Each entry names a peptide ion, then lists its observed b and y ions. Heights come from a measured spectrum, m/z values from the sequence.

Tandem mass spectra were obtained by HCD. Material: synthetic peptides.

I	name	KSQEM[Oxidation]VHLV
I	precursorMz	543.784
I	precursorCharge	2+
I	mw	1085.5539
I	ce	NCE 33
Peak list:
(428.70,100%) (b7^2)
(719.34,45%) (b6)
(856.40,36%) (b7)
(958.47,33%) (y8)
(231.17,30%) (y2)
(368.23,29%) (y3)
(485.24,19%) (b8^2)
(216.13,12%) (b2)
(871.43,9%) (y7)
(620.27,6%) (b5)
(614.33,5%) (y5)
(743.38,5%) (y6)
(118.09,3%) (y1)

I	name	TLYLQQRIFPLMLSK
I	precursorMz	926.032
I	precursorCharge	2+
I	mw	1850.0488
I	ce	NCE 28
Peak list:
(234.14,100%) (y2)
(688.41,100%) (y6)
(1163.66,100%) (b9)
(347.23,50%) (y3)
(147.11,25%) (y1)
(478.27,25%) (y4)
(630.86,25%) (b10^2)
(687.40,25%) (b11^2)
(818.97,25%) (y13^2)
(1016.59,25%) (b8)
(1373.79,25%) (b11)
(1504.83,25%) (b12)
(1617.92,25%) (b13)

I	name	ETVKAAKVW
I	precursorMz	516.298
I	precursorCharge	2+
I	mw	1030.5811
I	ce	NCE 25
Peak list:
(205.10,100%) (y1)
(827.50,36%) (b8)
(304.17,31%) (y2)
(574.33,22%) (y5)
(414.25,19%) (b8^2)
(702.43,19%) (y6)
(728.43,19%) (b7)
(401.25,15%) (y7^2)
(231.10,9%) (b2)
(600.34,8%) (b6)
(351.72,7%) (y6^2)
(451.78,7%) (y8^2)
(529.30,6%) (b5)
(801.50,6%) (y7)

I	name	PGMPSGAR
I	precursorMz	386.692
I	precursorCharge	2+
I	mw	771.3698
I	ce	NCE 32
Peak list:
(487.26,100%) (y5)
(155.08,82%) (b2)
(675.32,50%) (y7)
(175.12,22%) (y1)
(390.21,12%) (y4)
(618.30,12%) (y6)
(244.13,10%) (y5^2)
(286.12,6%) (b3)
(303.18,2%) (y3)

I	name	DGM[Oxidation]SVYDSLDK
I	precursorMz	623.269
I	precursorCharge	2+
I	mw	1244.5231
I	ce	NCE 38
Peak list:
(740.35,100%) (y6)
(262.14,90%) (y2)
(462.26,75%) (y4)
(926.45,53%) (y8)
(320.09,51%) (b3)
(577.28,49%) (y5)
(147.11,44%) (y1)
(375.22,30%) (y3)
(839.41,29%) (y7)
(173.06,23%) (b2)
(407.12,8%) (b4)
(370.68,2%) (y6^2)

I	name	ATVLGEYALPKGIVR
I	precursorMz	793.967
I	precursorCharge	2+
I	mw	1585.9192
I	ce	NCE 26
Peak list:
(669.44,100%) (y6)
(1202.69,77%) (y11)
(1016.63,55%) (y9)
(853.56,48%) (y8)
(658.39,44%) (y12^2)
(782.52,39%) (y7)
(707.92,32%) (y13^2)
(601.85,29%) (y11^2)
(1145.67,20%) (y10)
(1315.77,19%) (y12)
(272.16,18%) (b3)
(385.24,13%) (b4)
(805.41,13%) (b8)
(175.12,10%) (y1)
(571.31,10%) (b6)
(918.49,9%) (b9)
(444.29,8%) (y4)
(734.37,7%) (b7)
(173.09,4%) (b2)
(442.27,4%) (b5)
(573.34,4%) (y10^2)
(274.19,3%) (y2)
(508.82,3%) (y9^2)
(758.45,3%) (y14^2)
(1313.75,3%) (b13)

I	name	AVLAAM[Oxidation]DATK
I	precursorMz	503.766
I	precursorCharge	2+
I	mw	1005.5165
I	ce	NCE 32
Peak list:
(723.33,100%) (y7)
(171.11,74%) (b2)
(836.42,73%) (y8)
(652.30,70%) (y6)
(284.20,22%) (b3)
(581.26,15%) (y5)
(319.20,11%) (y3)
(418.71,11%) (y8^2)
(434.22,11%) (y4)
(248.16,7%) (y2)
(147.11,4%) (y1)
(362.17,4%) (y7^2)
(326.65,3%) (y6^2)
(355.23,2%) (b4)

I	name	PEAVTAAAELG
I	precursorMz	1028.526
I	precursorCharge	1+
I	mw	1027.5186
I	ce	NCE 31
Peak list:
(298.14,100%) (b3)
(397.21,73%) (b4)
(711.37,60%) (b8)
(640.33,49%) (b7)
(569.29,45%) (b6)
(227.10,34%) (b2)
(840.41,33%) (b9)
(498.26,25%) (b5)
(953.49,11%) (b10)

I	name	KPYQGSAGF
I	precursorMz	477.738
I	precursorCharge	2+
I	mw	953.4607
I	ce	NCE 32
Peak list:
(166.09,100%) (y1)
(223.11,64%) (y2)
(789.39,29%) (b8)
(732.37,24%) (b7)
(661.33,14%) (b6)
(226.15,11%) (b2)
(294.14,4%) (y3)
(389.22,4%) (b3)
(574.30,4%) (b5)
(517.28,3%) (b4)
(331.17,2%) (b6^2)
(438.20,1%) (y5)